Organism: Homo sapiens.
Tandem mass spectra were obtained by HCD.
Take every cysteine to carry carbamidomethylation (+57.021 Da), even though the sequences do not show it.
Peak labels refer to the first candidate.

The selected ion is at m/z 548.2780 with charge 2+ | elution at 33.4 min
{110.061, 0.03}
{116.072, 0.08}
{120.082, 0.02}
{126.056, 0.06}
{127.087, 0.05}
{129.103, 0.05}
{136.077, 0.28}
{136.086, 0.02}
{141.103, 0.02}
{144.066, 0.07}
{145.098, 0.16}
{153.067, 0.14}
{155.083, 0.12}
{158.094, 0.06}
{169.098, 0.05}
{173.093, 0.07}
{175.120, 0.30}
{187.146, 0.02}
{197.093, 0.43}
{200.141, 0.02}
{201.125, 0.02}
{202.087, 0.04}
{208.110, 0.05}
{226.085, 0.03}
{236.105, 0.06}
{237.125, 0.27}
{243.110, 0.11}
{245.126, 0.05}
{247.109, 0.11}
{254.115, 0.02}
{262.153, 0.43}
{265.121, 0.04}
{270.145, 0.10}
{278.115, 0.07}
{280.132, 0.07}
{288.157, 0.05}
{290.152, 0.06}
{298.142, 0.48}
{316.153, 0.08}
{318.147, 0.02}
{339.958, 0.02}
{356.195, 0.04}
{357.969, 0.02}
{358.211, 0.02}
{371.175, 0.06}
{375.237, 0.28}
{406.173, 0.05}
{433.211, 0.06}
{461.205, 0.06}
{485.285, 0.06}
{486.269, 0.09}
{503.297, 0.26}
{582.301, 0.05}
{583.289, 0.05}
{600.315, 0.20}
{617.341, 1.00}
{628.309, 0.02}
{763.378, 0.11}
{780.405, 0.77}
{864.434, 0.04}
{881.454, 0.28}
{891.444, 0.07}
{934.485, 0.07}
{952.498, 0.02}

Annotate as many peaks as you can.
| m/z | ion |
|---|---|
| 116.072 | a1 |
| 136.077 | imm(Y) |
| 144.066 | b1 |
| 145.098 | int(AT-CO) |
| 155.083 | int(AT-H2O) |
| 158.094 | y1-NH3 |
| 173.093 | int(AT) |
| 175.120 | y1 |
| 197.093 | b2-H2O |
| 201.125 | int(LS) |
| 237.125 | int(TY-CO) |
| 243.110 | int(NQ) |
| 245.126 | y2-NH3 |
| 247.109 | int(TY-H2O) |
| 262.153 | y2 |
| 265.121 | int(TY) |
| 278.115 | int(YN) |
| 288.157 | a3 |
| 298.142 | b3-H2O |
| 316.153 | b3 |
| 356.195 | int(NQL) |
| 358.211 | y3-NH3 |
| 375.237 | y3 |
| 406.173 | int(YNQ) |
| 461.205 | b4-H2O |
| 485.285 | y4-H2O |
| 486.269 | y4-NH3 |
| 503.297 | y4 |
| 600.315 | y5-NH3 |
| 617.341 | y5 |
| 763.378 | y6-NH3 |
| 780.405 | y6 |
| 864.434 | y7-NH3 |
| 881.454 | y7 |
| 934.485 | y8-H2O |
| 952.498 | y8 |

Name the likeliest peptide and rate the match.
{"(ac)-TATYNQLSR": "very high, 99%"}